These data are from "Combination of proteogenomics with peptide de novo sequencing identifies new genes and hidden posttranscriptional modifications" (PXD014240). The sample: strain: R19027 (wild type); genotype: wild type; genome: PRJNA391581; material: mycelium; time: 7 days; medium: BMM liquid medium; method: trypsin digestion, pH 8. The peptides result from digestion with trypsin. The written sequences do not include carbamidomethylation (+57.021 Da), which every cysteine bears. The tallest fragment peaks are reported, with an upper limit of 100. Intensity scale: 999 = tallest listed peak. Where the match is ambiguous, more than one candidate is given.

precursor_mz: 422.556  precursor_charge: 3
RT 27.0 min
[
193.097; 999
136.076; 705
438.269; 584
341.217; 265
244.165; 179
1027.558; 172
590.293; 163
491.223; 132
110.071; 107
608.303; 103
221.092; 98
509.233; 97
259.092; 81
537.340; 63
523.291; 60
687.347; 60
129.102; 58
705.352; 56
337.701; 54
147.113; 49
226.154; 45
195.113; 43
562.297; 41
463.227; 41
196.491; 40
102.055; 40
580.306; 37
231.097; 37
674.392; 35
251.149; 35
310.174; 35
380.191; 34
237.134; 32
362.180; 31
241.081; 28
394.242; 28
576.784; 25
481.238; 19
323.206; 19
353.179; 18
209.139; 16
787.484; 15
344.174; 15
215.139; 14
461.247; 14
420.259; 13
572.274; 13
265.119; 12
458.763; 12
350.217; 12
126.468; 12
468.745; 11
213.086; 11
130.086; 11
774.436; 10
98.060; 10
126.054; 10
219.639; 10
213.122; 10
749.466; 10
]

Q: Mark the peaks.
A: 147.113 = y1, 244.165 = y2, 341.217 = y3, 438.269 = y4, 219.639 = y4++, 537.340 = y5, 674.392 = y6, 337.701 = y6++, 787.484 = y7, 394.242 = y7++, 458.763 = y8++, 523.291 = y9++, 221.092 = b2, 463.227 = b8++, 129.102 = y1-H2O, 130.086 = y1-NH3, 226.154 = y2-H2O, 323.206 = y3-H2O, 420.259 = y4-H2O, 1027.558 = y9-H2O, 193.097 = a2, 195.113 = internal PP, 209.139 = internal HV-CO, 231.097 = internal EE-CO, 237.134 = internal HV, 241.081 = internal EE-H2O, 251.149 = internal IH, 259.092 = internal EE, 350.217 = internal IHV, 362.180 = internal EIH-H2O, 380.191 = internal EIH, 509.233 = internal EEIH, 102.055 = imm(E), 110.071 = imm(H), 136.076 = imm(Y)

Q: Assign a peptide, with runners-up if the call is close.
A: GYEEIHVPPPK
Estimated confidence: secure, 99%

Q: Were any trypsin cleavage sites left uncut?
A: Missed sites: 0.